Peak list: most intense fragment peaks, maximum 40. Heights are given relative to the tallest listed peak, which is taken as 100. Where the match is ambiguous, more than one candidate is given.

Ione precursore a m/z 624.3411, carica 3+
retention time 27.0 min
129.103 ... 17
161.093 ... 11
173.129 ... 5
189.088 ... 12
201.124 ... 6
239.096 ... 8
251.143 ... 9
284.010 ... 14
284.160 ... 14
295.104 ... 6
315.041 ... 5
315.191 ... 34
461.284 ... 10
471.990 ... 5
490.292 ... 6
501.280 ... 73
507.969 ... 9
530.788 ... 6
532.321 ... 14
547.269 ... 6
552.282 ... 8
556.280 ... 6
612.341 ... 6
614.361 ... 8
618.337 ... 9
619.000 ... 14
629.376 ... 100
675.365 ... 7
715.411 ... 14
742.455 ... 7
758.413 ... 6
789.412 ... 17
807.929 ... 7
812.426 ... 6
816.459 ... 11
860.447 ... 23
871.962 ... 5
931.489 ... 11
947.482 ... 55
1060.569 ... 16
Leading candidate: KQNLNVDKDTTLPASAR [0.98]
Modified residues: none; Molecular formula: C78H135N25O28; Matched intensity: 25%; Bond coverage: 8 of 16; Species: Homo sapiens; Precursor neutral mass: 1870.001 Da; Residues the ladder does not order: N3-D7, P13-R17
Peak assignments: y5 501.280, y7 715.411, y9 931.489, y8 816.459, precursor-H2O+++ 618.337, y5++ 251.143, y6 614.361, y15++ 807.929, b7 812.426, y16++ 871.962
Likely also present: TSLSANNATLEK, charge 2, m/z 624.83; its peaks: b2 189.088, y4 490.292, y6 675.365, y7 789.412, y8 860.447, y9 947.482, y10 1060.569

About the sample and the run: Sample organism: Homo sapiens. Ions fragmented via HCD.